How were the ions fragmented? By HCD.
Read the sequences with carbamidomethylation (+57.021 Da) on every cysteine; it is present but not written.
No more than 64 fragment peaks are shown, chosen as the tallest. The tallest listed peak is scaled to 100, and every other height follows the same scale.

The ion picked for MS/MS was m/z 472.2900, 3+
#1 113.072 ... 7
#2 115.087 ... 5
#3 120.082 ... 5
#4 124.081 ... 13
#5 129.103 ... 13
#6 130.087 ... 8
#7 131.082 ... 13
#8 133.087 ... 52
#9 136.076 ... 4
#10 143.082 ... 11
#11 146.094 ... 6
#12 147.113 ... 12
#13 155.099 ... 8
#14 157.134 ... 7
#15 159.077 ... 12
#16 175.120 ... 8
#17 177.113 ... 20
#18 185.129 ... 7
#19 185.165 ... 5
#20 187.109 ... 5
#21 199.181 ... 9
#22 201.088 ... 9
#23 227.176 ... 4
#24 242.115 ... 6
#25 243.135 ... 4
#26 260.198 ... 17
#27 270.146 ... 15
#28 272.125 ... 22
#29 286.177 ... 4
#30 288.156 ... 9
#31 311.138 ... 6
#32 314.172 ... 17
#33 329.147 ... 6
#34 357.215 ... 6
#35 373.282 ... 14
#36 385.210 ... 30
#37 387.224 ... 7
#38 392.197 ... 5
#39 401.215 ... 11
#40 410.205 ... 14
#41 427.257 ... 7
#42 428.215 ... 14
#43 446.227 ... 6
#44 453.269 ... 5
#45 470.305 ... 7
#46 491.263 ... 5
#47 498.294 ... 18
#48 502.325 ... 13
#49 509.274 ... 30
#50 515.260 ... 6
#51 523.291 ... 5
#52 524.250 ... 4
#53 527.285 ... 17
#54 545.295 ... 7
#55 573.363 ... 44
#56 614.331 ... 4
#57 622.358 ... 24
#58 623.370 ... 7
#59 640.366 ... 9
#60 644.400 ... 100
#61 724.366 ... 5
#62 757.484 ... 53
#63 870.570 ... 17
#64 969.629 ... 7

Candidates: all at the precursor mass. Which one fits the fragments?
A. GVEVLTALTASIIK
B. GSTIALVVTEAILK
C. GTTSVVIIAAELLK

Candidate C.

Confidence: firm, 99%
Fragment matches: 115.087 int. AA-CO | 129.103 y1-H2O+ | 130.087 y1-NH3+ | 131.082 a2+ | 143.082 int. AA | 147.113 y1+ | 157.134 int. IA-CO | 159.077 b2+ | 185.129 int. IA | 187.109 int. SV | 199.181 int. II-CO | 201.088 int. AE | 227.176 int. II | 242.115 b3-H2O+ | 243.135 int. EL | 260.198 y2+ | 270.146 int. TSV-H2O | 272.125 int. AAE | 286.177 int. SVV | 288.156 int. TSV | 314.172 int. AEL | 329.147 b4-H2O+ | 373.282 y3+ | 385.210 int. IAAE | 387.224 int. TSVV | 427.257 int. AELL | 428.215 b5-H2O+ | 446.227 b5+ | 502.325 y4+ | 527.285 b6-H2O+ | 545.295 b6+ | 573.363 y5+ | 640.366 b7-H2O+ | 644.400 y6+ | 757.484 y7+ | 870.570 y8+ | 969.629 y9+